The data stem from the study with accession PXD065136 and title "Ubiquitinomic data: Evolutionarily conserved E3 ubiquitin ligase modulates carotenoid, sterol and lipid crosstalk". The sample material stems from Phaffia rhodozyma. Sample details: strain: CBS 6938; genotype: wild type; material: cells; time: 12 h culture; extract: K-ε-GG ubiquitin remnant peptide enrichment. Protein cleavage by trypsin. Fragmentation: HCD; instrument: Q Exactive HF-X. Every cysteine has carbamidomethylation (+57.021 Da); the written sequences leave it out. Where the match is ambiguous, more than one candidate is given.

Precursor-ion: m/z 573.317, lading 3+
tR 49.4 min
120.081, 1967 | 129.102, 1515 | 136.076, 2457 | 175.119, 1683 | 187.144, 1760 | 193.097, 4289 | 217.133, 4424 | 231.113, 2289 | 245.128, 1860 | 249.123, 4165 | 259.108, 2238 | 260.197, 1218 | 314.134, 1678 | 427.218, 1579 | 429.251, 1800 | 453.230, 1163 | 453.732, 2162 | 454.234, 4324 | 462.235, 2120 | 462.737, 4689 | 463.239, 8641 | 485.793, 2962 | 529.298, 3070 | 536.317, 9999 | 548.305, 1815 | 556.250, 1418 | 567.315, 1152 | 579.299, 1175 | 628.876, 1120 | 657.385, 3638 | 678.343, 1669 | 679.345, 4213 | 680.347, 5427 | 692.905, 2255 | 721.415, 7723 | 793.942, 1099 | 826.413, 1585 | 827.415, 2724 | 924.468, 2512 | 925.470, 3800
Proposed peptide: EFGAK[+114.0429]TITLNTRPR (99%)
Modified residues: a diglycine remnant of ubiquitin on K5 | Chemical formula: C74H124N24O23 | Monoisotopic mass: 1716.9271 Da | Intensity explained: 34% | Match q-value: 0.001 | Source protein: GNAT domain (A0A0F7SRM1) | Location: 111-124
Assigned peaks:
  120.081 Imm-F
  175.119 y1+
  249.123 a2+
  259.108 b2-H2O+
  429.251 y7++
  485.793 y8++
  536.317 y9++
  567.315 precursor-H2O+++
  657.385 y10++
  692.905 y11++
  721.415 y12++